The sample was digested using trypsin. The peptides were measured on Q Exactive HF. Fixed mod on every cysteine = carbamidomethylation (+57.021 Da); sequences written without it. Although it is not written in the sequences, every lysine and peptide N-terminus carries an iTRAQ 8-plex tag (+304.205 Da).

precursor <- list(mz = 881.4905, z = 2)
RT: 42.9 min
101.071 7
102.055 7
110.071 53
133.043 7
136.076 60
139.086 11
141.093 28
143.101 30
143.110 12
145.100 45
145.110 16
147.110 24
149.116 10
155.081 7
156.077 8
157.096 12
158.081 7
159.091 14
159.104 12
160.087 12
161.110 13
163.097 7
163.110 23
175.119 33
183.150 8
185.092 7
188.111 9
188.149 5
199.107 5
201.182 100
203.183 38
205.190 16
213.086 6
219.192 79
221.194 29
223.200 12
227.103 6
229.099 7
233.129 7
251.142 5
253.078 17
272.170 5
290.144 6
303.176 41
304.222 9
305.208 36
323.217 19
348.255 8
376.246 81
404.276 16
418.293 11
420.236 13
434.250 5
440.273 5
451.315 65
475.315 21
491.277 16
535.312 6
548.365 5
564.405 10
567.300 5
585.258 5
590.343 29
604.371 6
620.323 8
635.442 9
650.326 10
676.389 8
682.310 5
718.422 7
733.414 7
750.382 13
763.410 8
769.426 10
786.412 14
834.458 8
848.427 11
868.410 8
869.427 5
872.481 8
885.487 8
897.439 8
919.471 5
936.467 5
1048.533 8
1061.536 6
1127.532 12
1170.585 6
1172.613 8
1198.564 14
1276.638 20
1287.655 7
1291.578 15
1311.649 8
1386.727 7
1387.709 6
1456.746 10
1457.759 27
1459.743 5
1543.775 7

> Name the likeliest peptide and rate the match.
1) AVDCFTEAIK (very high, 99%)

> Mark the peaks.
102.055 = imm(E); 133.043 = imm(C(cam)); 348.255 = a1; 376.246 = b1; 451.315 = y1; 475.315 = b2; 564.405 = y2; 590.343 = b3; 635.442 = y3; 750.382 = b4; 872.481 = parent-H2O(2+); 897.439 = b5; 1127.532 = b7; 1172.613 = y7; 1198.564 = b8; 1287.655 = y8; 1311.649 = b9; 1386.727 = y9